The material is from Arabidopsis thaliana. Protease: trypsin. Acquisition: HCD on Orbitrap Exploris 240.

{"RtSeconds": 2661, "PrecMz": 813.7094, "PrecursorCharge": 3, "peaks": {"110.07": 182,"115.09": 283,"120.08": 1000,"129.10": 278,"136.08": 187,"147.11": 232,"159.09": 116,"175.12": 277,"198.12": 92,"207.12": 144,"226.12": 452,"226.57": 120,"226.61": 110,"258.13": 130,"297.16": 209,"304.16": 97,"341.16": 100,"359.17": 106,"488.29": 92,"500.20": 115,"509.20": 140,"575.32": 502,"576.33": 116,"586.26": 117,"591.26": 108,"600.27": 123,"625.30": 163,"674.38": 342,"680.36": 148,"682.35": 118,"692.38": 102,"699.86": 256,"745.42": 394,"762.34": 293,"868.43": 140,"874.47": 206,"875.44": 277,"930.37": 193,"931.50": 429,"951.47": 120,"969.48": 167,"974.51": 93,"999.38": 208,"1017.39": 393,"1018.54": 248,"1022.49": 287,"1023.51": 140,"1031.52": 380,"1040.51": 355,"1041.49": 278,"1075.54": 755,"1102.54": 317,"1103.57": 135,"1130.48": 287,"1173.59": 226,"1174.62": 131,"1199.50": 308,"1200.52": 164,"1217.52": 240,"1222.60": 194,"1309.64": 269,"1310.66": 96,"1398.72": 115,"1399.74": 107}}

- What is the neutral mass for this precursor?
  2438.106 Da, i.e. (m/z − 1.00728) × 3.

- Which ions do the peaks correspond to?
  - 175.12: y1
- 304.16: y2
- 488.29: y4
- 575.32: y5
- 674.38: y6
- 745.42: y7
- 874.47: y8
- 931.50: y9
- 1075.54: y11
- 1222.60: y12
- 1309.64: y13
- 586.26: b6
- 930.37: b9
- 1017.39: b10
- 509.20: b10^2
- 1130.48: b11
- 1217.52: b12
- 999.38: b10-H2O
- 500.20: b10-H2O^2
- 1199.50: b12-H2O
- 120.08: immonium F

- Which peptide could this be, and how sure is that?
  1) RGDGAENDDSLSFGSGEAVSALER - 0.99

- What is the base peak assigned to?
  m/z 120.08: immonium F, the immonium ion of phenylalanine.